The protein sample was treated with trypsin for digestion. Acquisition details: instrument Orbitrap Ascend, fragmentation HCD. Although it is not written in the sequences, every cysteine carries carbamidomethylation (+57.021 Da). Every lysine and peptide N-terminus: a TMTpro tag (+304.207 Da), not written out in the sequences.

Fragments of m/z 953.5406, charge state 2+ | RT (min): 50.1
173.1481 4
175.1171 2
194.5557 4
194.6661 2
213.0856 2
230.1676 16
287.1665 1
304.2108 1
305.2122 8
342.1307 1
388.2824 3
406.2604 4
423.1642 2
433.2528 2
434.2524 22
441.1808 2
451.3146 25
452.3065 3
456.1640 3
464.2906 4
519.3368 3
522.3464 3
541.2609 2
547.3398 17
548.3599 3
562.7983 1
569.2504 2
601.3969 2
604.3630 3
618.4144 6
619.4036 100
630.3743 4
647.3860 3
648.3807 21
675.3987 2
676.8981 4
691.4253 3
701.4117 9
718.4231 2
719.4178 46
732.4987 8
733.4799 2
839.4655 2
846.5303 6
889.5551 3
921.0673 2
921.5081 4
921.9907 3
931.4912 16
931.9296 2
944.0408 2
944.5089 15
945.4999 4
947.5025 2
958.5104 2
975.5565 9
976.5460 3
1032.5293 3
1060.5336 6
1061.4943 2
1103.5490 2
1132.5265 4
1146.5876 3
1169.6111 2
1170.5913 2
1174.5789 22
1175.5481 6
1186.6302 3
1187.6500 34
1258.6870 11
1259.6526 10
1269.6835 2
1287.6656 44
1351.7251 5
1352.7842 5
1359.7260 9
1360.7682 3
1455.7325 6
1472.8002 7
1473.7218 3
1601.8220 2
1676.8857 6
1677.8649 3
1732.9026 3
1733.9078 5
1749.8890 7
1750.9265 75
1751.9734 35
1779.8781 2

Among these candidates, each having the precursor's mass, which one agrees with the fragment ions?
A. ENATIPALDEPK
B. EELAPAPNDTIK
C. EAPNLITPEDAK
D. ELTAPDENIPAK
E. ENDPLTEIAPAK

D; ELTAPDENIPAK. The b and y ions that match come to 4 for A, 3 for B, 5 for C, 16 for D and 6 for E.

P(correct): 0.99
Fragment ions: y3 at 619.40; b4 at 719.42; b9 at 1287.67; y8 at 1187.65; y1 at 451.31; b1 at 434.25; b8 at 1174.58; b3 at 648.38; b2 at 547.34; b6 at 931.49; y9 at 1258.69; y6 at 975.56; y10 at 1359.73; b4-H2O at 701.41; tag ion at 305.21; y4 at 732.50; y11 at 1472.80; b11 at 1455.73; b7 at 1060.53; y5 at 846.53; b3-H2O at 630.37; a1 at 406.26; a4 at 691.43; a2 at 519.34; y2 at 522.35; a8 at 1146.59; y3-H2O at 601.40; internal PD at 213.09; internal PDENI at 569.25